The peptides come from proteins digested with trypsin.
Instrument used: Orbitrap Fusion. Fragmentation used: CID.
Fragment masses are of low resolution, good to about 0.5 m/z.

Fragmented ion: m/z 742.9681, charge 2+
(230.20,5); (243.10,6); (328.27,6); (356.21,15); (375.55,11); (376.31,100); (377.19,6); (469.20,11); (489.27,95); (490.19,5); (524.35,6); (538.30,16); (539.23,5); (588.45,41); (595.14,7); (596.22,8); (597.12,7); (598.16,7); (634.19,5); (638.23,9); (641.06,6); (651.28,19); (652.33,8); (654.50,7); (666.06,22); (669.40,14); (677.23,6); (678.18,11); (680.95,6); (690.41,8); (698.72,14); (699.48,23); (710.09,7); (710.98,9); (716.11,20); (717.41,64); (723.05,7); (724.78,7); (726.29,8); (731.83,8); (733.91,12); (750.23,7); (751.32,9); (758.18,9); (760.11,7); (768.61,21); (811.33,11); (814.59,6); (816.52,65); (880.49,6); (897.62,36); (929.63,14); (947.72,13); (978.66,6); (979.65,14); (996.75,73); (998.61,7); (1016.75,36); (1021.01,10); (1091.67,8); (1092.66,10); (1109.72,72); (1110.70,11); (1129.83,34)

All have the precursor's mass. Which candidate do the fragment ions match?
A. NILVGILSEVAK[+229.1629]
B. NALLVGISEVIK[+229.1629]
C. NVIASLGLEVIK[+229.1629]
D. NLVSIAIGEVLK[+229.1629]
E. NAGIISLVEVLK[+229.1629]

Option E: NAGIISLVEVLK[+229.1629]. Matching the b and y ions to the spectrum gives 3 for A, 9 for B, 9 for C, 10 for D and 16 for E.

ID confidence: confident
Annotation: 243.10 b3 | 328.27 a4 | 356.21 b4 | 376.31 y1 | 377.19 y1+i | 469.20 b5 | 489.27 y2 | 490.19 y2+i | 538.30 b6-H2O | 588.45 y3 | 651.28 b7-H2O | 652.33 b7-H2O+i | 669.40 b7 | 699.48 y4-H2O | 717.41 y4 | 733.91 parent-H2O²⁺ | 751.32 b8-NH3 | 768.61 b8 | 816.52 y5 | 880.49 b9-NH3 | 897.62 b9 | 929.63 y6 | 978.66 b10-H2O | 979.65 b10-NH3 | 996.75 b10 | 998.61 y7-H2O | 1016.75 y7 | 1091.67 b11-H2O | 1092.66 b11-NH3 | 1109.72 b11 | 1110.70 b11+i | 1129.83 y8